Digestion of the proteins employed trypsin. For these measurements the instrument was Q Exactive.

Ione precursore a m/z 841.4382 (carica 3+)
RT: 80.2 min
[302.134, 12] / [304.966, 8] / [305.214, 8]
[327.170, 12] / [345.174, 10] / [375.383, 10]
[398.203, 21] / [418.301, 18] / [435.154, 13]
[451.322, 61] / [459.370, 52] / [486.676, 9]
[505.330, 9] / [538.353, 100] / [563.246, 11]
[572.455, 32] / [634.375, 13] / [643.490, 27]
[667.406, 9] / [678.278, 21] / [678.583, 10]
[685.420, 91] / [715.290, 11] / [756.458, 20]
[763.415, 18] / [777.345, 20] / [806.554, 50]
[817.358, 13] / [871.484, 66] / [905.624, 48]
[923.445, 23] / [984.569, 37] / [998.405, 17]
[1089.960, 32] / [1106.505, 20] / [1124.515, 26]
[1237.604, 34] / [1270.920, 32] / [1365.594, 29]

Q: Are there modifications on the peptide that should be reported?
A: Yes; a TMTpro tag on the N-terminus, carbamidomethylation on C5 and a TMTpro tag on K17.

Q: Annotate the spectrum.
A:
451.322 y(1)
538.353 y(2)
685.420 y(3)
756.458 y(4)
871.484 y(5)
984.569 y(6)
418.301 b(1)
505.330 b(2)
634.375 b(3)
763.415 b(4)
923.445 b(5)
1124.515 b(7)
1237.604 b(8)
667.406 y(3)-H2O
1106.505 b(7)-H2O
302.134 internal SDV
305.214 cleaved tag

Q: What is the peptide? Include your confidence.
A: [TMTpro]-LSEEC[Carbamidomethyl]NSLSDVLDAFSK[TMTpro], probability 99%

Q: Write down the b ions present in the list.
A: b1, b2, b3, b4, b5, b7 and b8.

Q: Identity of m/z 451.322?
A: m/z 451.322 is y(1): the last residue (K), charge 1+.

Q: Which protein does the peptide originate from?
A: FAST kinase domain-containing protein 2, mitochondrial (FASTKD2, Q9NYY8), residues 159 to 175.